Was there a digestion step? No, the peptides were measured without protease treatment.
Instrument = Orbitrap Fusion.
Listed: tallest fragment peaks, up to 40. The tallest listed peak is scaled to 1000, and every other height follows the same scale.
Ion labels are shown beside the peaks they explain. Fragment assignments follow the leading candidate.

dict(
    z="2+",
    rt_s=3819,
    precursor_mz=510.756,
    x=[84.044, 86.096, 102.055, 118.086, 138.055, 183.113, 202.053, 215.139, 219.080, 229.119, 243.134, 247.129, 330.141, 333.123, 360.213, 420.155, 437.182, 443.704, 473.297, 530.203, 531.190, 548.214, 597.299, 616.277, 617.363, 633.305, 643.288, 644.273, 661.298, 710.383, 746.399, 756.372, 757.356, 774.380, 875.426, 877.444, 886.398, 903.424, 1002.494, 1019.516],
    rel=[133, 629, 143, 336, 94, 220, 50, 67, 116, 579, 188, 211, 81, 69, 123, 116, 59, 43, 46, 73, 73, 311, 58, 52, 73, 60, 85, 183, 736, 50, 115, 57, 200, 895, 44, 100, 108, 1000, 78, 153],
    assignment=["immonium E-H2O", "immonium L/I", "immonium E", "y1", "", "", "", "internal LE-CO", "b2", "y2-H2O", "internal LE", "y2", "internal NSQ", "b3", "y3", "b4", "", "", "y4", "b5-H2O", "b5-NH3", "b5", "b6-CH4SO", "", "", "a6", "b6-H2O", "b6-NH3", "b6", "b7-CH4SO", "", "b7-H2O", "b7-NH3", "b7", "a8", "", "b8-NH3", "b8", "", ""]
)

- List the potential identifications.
  AM(ox)NSQILEV
Conf.: 99%

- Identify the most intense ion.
  The m/z 903.424 peak is b8, meaning the first 8 residues (AMNSQILE), charge 1+.

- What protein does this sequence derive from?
  Zinc finger protein 292 (ZNF292, O60281), residues 1765 to 1773.

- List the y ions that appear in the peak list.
  y1, y2, y3 and y4.

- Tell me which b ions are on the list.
  b2, b3, b4, b5, b6, b7 and b8.